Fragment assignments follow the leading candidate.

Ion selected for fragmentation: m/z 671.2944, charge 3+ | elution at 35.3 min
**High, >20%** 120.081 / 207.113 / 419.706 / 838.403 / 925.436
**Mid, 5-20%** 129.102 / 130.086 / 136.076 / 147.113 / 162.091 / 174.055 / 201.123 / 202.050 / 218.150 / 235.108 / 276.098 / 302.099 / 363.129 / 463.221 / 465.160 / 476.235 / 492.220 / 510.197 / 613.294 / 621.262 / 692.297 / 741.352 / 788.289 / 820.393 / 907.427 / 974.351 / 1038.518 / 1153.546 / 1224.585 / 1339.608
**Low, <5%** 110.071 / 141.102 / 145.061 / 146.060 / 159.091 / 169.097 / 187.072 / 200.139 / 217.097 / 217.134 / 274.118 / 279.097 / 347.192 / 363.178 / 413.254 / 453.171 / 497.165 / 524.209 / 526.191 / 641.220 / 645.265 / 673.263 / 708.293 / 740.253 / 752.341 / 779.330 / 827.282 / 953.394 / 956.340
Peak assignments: {"147.113": "y1", "218.150": "y2", "347.192": "y3", "476.235": "y4", "613.294": "y5", "741.352": "y7", "838.403": "y8", "419.706": "y8++", "925.436": "y9", "463.221": "y9++", "1038.518": "y10", "1153.546": "y11", "1224.585": "y12", "1339.608": "y13", "235.108": "b2", "510.197": "b4", "673.263": "b5", "788.289": "b6", "974.351": "b8", "129.102": "y1-H2O", "130.086": "y1-NH3", "200.139": "y2-H2O", "201.123": "y2-NH3", "820.393": "y8-H2O", "907.427": "y9-H2O", "217.097": "b2-H2O", "274.118": "b3-H2O", "956.340": "b8-H2O", "207.113": "a2", "645.265": "a5", "141.102": "PA-CO internal", "145.061": "SG internal", "169.097": "PA internal", "187.072": "DA internal", "276.098": "GW[+31.9898] internal", "279.097": "YD internal", "302.099": "DAD internal", "363.129": "SGW[+31.9898] internal", "363.178": "PAGH internal", "453.171": "GHEE internal", "465.160": "YDAD internal", "492.220": "PAGHE internal", "497.165": "W[+31.9898]YD internal", "526.191": "SGW[+31.9898]Y internal", "621.262": "PAGHEE internal", "110.071": "imm H", "120.081": "imm F", "136.076": "imm Y", "159.091": "imm W"}
Rank 1: FSGW[+31.9898]YDADLSPAGHEEAK
Confidence: 90%
Modified residues: dioxidation on W4 | Molecular formula: C89H122N22O32 | Matched intensity: 88% | Backbone bonds with an ion: 14 of 17 | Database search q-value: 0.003 | Protein match: Phosphoglycerate mutase 1 (PGAM1, P18669) | Organism: Homo sapiens | Measured neutral mass: 2010.861 Da | Order not shown by the fragments: F1-S2, G3-W4, A12-G13

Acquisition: The analysed material came from Homo sapiens. Experimental condition: material: right atrium biopsy; clinical group: mitral valve regurgitation; fraction: 7. Cleaved with trypsin. Acquisition details: instrument Q Exactive, fragmentation HCD.